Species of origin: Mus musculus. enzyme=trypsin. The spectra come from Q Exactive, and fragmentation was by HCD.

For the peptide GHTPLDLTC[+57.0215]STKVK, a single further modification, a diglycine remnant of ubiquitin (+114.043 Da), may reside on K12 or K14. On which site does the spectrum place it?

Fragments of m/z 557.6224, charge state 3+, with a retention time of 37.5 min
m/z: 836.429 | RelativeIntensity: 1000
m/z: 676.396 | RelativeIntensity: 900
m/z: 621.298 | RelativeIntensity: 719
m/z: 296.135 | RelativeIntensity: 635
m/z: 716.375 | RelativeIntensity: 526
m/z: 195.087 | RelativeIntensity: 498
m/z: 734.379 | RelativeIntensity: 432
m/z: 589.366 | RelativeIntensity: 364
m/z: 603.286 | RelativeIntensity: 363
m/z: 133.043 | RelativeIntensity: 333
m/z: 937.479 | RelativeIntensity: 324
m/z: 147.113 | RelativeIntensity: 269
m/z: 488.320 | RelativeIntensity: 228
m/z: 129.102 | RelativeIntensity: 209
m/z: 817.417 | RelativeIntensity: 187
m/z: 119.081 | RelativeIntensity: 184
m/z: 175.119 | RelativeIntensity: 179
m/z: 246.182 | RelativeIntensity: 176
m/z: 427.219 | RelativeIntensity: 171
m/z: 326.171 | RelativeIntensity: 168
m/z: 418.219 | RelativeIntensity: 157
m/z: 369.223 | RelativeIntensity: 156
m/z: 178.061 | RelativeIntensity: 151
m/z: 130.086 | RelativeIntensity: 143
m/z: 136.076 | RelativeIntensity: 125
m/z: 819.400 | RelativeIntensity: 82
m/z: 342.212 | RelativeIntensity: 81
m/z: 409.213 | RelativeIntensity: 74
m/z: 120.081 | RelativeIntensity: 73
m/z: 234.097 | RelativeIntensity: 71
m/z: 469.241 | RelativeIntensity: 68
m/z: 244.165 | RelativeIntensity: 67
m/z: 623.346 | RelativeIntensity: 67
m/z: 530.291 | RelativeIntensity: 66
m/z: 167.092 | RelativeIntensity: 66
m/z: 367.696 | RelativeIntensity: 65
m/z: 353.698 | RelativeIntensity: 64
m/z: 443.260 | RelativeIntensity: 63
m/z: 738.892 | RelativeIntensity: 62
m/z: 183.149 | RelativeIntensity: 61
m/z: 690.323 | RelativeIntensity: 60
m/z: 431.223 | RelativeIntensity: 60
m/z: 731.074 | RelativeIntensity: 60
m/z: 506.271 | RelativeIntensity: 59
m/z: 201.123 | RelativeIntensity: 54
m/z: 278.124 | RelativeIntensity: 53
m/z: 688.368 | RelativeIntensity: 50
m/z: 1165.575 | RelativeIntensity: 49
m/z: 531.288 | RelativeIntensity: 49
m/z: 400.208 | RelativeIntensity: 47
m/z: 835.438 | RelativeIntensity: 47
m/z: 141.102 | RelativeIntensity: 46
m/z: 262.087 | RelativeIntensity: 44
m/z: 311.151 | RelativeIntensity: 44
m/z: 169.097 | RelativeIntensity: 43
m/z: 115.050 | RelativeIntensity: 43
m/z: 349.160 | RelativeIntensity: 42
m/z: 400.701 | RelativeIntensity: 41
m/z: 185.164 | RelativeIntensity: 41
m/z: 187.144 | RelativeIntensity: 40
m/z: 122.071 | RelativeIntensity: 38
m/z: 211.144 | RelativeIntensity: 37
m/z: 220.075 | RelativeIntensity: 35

Assigned site K12: GHTPLDLTC[+57.0215]STK[+114.0429]VK. Supporting ion data: y1 at 147.113 and y2 at 246.182. Fit: K12, not K14.

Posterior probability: 0.99
Ions assigned:
y1-H2O 129.102
y1-NH3 130.086
imm C(cam) 133.043
y1 147.113
a2 167.092
int PL-CO 183.149
b2 195.087
int PL 211.144
y2 246.182
int TC[+57.0215] 262.087
b3-H2O 278.124
b3 296.135
b6++ 311.151
int PLD 326.171
int K[+114.0429]V 342.212
b7++ 367.696
b8-H2O++ 409.213
b8++ 418.219
int TPLD 427.219
int STK[+114.0429] 431.223
int TK[+114.0429]V 443.260
y7++ 469.241
y3 488.320
b5 506.271
int STK[+114.0429]V 530.291
y4 589.366
b6-H2O 603.286
b6 621.298
y5 676.396
y11++ 688.368
b7-H2O 716.375
b7 734.379
y12++ 738.892
b8-H2O 817.417
y6-NH3 819.400
b8 835.438
y6 836.429
y7 937.479
y9 1165.575